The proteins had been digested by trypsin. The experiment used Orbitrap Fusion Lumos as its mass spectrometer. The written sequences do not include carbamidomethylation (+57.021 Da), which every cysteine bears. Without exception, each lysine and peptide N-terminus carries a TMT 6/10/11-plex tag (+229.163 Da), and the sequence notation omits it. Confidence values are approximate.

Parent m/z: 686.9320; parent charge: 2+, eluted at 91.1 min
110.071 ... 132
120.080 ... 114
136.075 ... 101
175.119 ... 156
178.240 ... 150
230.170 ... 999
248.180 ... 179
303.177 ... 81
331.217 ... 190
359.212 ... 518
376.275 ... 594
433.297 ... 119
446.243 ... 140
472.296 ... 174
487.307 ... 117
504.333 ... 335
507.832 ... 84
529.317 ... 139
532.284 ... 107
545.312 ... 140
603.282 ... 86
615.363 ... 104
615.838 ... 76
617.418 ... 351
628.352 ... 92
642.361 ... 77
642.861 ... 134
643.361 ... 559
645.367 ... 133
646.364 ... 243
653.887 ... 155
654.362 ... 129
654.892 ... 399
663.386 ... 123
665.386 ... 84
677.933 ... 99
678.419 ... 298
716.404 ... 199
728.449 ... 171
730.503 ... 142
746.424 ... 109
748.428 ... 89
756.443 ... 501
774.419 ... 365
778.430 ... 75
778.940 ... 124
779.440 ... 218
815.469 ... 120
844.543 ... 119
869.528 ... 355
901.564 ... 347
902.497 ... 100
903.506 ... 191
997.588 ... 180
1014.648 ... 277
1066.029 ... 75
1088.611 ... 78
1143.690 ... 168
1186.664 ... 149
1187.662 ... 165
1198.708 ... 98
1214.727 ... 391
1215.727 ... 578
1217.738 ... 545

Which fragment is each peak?
y1+ +K = 376.275; y2+ +Q = 504.333; y3+ +I = 617.418; y4+ +I = 730.503; y5+ +N = 844.543; y6+ +G = 901.564; y7+ +L = 1014.648; y7++ = 507.832; b1+ +E = 359.212; b2+ +L = 472.296; b3+ +G = 529.317; b4+ +N = 643.361; b5+ +I = 756.443; b6+ +I = 869.528; b7+ +Q = 997.588; y2-NH3+ = 487.307; a1+ = 331.217; a4+ = 615.363; a5+ = 728.449; precursor-NH3++ = 678.419; whole tag = 230.170

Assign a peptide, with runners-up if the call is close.
ELGNIIQK (very strong, 99%)

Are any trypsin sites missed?
None.

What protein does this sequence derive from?
C6H2-type domain-containing protein (METAP1, A0ABI7ZYM2), residues 302 to 309.

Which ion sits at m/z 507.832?
The peak at m/z 507.832 belongs to y7++, i.e. the last 7 residues (LGNIIQK), charge 2+.